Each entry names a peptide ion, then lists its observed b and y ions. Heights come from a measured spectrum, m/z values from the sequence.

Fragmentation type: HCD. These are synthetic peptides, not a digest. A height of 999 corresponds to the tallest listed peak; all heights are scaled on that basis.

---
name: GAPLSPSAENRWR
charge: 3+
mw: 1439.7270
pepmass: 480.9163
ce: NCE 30
masses: [129.066, 175.119, 226.119, 316.175, 459.731, 508.257, 551.773, 608.315, 656.841]
heights: [30, 40, 20, 40, 20, 340, 999, 490, 360]
assignment: ["b2+", "y1+", "b3+", "y4++", "y7++", "y8++", "y9++", "y10++", "y11++"]

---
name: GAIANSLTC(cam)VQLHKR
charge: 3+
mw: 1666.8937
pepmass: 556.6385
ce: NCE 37
masses: [129.066, 175.119, 242.150, 303.214, 440.273, 470.761, 521.285, 553.357, 577.827, 621.343, 678.364, 681.415, 713.883, 780.484, 940.515, 1041.562, 1154.646, 1241.678]
heights: [110, 390, 380, 210, 380, 140, 420, 330, 140, 270, 200, 579, 280, 320, 659, 999, 160, 90]
assignment: ["b2+", "y1+", "b3+", "y2+", "y3+", "y7++", "y8++", "y4+", "y9++", "y10++", "y11++", "y5+", "y12++", "y6+", "y7+", "y8+", "y9+", "y10+"]

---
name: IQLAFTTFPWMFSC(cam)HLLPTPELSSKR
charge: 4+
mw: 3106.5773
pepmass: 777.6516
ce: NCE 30
masses: [175.119, 242.150, 295.685, 355.234, 390.246, 408.732, 426.271, 459.256, 477.278, 507.783, 564.325, 573.340, 590.362, 674.387, 719.405, 729.368, 769.411, 775.435, 812.927, 816.457, 886.462, 917.505, 922.503, 951.982, 1014.558, 1045.021, 1093.548, 1127.642, 1167.082, 1217.606, 1240.726, 1268.130, 1341.664]
heights: [134, 926, 24, 317, 24, 268, 110, 24, 85, 134, 24, 49, 110, 24, 73, 183, 49, 49, 61, 305, 146, 73, 49, 183, 792, 146, 999, 158, 134, 110, 61, 85, 24]
assignment: ["y1+", "b2+", "y5++", "b3+", "y3+", "y7++", "b4+", "y8++", "y4+", "y9++", "y10++", "b5+", "y5+", "b6+", "y6+", "y18+++", "y13++", "b7+", "y14++", "y7+", "y15++", "y8+", "b8+", "y16++", "y9+", "y17++", "y18++", "y10+", "y19++", "y20++", "y11+", "y21++", "y22++"]

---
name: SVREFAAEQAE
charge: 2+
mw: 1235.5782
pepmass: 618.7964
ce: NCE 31
masses: [148.060, 187.108, 219.098, 343.209, 345.682, 347.156, 381.201, 445.722, 472.251, 476.199, 509.751, 545.270, 547.236, 575.280, 619.320, 690.357, 761.394, 890.437, 1018.495, 1050.485, 1089.532]
heights: [779, 50, 999, 100, 40, 150, 130, 470, 80, 30, 230, 250, 20, 20, 380, 549, 969, 959, 649, 30, 140]
assignment: ["y1+", "b2+", "y2+", "b3+", "b6++", "y3+", "b7++", "b8++", "b4+", "y4+", "b9++", "b10++", "y5+", "y10++", "b5+", "b6+", "b7+", "b8+", "b9+", "y9+", "b10+"]

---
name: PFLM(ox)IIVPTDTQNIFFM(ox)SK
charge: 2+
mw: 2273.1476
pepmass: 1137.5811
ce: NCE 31
masses: [234.145, 245.128, 358.213, 381.180, 505.248, 528.249, 618.332, 675.317, 722.842, 731.416, 788.401, 830.484, 902.444, 1030.503, 1131.550, 1246.577, 1347.625, 1444.678, 1543.746, 1656.830, 1769.914]
heights: [30, 230, 360, 80, 999, 120, 999, 200, 30, 789, 60, 509, 80, 30, 100, 10, 30, 909, 220, 90, 30]
assignment: ["y2+", "b2+", "b3+", "y3+", "b4+", "y4+", "b5+", "y5+", "y12++", "b6+", "y6+", "b7+", "y7+", "y8+", "y9+", "y10+", "y11+", "y12+", "y13+", "y14+", "y15+"]

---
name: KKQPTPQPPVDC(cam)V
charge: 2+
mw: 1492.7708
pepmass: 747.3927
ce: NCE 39
masses: [118.086, 257.197, 278.117, 385.256, 393.144, 404.737, 453.264, 482.309, 492.212, 501.790, 583.356, 589.265, 680.409, 686.318, 808.468, 905.520, 911.429, 1101.641, 1216.668]
heights: [30, 100, 300, 270, 100, 40, 80, 110, 10, 30, 110, 230, 80, 999, 280, 30, 20, 40, 40]
assignment: ["y1+", "b2+", "y2+", "b3+", "y3+", "b7++", "b8++", "b4+", "y4+", "b9++", "b5+", "y5+", "b6+", "y6+", "b7+", "b8+", "y8+", "b10+", "b11+"]

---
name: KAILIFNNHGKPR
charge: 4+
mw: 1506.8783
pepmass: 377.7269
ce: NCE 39
masses: [175.119, 200.139, 272.172, 297.677, 313.223, 354.699, 400.267, 411.720, 426.307, 457.288, 485.254, 539.392, 541.796, 594.347, 708.390, 822.433, 969.501]
heights: [340, 140, 519, 450, 559, 130, 140, 180, 709, 999, 180, 60, 10, 320, 130, 70, 10]
assignment: ["y1+", "b2+", "y2+", "y5++", "b3+", "y6++", "y3+", "y7++", "b4+", "y4+", "y8++", "b5+", "y9++", "y5+", "y6+", "y7+", "y8+"]

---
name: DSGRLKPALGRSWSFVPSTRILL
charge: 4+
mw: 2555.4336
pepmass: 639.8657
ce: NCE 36
masses: [132.102, 203.066, 245.186, 377.714, 400.255, 413.233, 416.189, 469.775, 475.597, 504.607, 529.273, 553.630, 576.336, 578.002, 586.653, 615.419, 657.368, 702.451, 712.891, 733.731, 756.408, 799.504, 809.957, 829.942, 866.499, 879.476, 898.572, 902.017, 950.544]
heights: [50, 20, 110, 40, 549, 40, 40, 20, 10, 130, 20, 90, 20, 20, 20, 60, 110, 200, 20, 10, 260, 999, 40, 619, 130, 170, 20, 30, 60]
assignment: ["y1+", "b2+", "y2+", "b7++", "y7++", "b8++", "b4+", "b9++", "b13+++", "b14+++", "b5+", "b15+++", "b11++", "y15+++", "b16+++", "y5+", "b6+", "y6+", "b13++", "b20+++", "b14++", "y7+", "y14++", "b15++", "y15++", "b16++", "y8+", "y16++", "y17++"]

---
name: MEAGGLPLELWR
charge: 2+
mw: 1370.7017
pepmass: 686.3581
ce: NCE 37
masses: [175.119, 261.090, 332.127, 361.198, 407.235, 446.170, 474.282, 603.325, 716.409, 813.462, 926.546, 983.567, 1040.589, 1111.626, 1240.668]
heights: [140, 360, 70, 60, 60, 20, 130, 80, 50, 999, 50, 120, 250, 460, 60]
assignment: ["y1+", "b2+", "b3+", "y2+", "y6++", "b5+", "y3+", "y4+", "y5+", "y6+", "y7+", "y8+", "y9+", "y10+", "y11+"]

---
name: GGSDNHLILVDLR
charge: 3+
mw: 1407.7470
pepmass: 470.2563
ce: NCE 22
masses: [115.050, 202.082, 251.653, 288.203, 308.195, 341.151, 397.693, 403.230, 454.235, 502.298, 546.830, 604.343, 615.382, 647.859, 681.295, 728.466, 794.379, 841.551, 907.463]
heights: [170, 70, 210, 819, 200, 40, 170, 589, 100, 819, 140, 390, 999, 919, 190, 200, 390, 70, 180]
assignment: ["b2+", "b3+", "y4++", "y2+", "y5++", "b7++", "b8++", "y3+", "b9++", "y4+", "y9++", "y10++", "y5+", "y11++", "b7+", "y6+", "b8+", "y7+", "b9+"]

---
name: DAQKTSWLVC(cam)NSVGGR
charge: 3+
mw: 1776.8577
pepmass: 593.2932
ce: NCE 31
masses: [159.092, 175.119, 187.071, 232.140, 289.162, 315.130, 375.172, 388.230, 424.706, 443.225, 475.262, 589.305, 631.305, 749.336, 817.384, 848.404, 930.468, 961.488, 1029.536]
heights: [60, 100, 60, 20, 200, 40, 130, 160, 30, 20, 250, 420, 110, 999, 270, 370, 260, 20, 70]
assignment: ["imm. W", "y1+", "b2+", "y2+", "y3+", "b3+", "y7++", "y4+", "y8++", "b4+", "y5+", "y6+", "b6+", "y7+", "b7+", "y8+", "b8+", "y9+", "b9+"]

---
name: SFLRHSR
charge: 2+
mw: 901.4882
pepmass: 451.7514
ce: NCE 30
masses: [175.119, 235.108, 262.151, 278.159, 321.180, 334.701, 348.192, 364.696, 399.210, 408.235, 504.293, 555.311, 641.352, 668.395, 728.384]
heights: [999, 696, 293, 50, 71, 212, 81, 161, 858, 111, 454, 50, 252, 61, 434]
assignment: ["y1+", "b2+", "y2+", "y4++", "b5++", "y5++", "b3+", "b6++", "y3+", "y6++", "b4+", "y4+", "b5+", "y5+", "b6+"]

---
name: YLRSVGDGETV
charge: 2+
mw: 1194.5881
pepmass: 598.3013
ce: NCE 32
masses: [118.086, 219.134, 277.155, 396.206, 424.717, 433.256, 516.770, 520.288, 539.762, 619.356, 676.378, 791.405, 848.426, 919.448, 977.469, 1032.532, 1078.516]
heights: [140, 509, 20, 20, 30, 60, 40, 50, 50, 120, 110, 450, 360, 60, 999, 20, 120]
assignment: ["y1+", "y2+", "b2+", "b7++", "b8++", "b3+", "y10++", "b4+", "b10++", "b5+", "b6+", "b7+", "b8+", "y9+", "b9+", "y10+", "b10+"]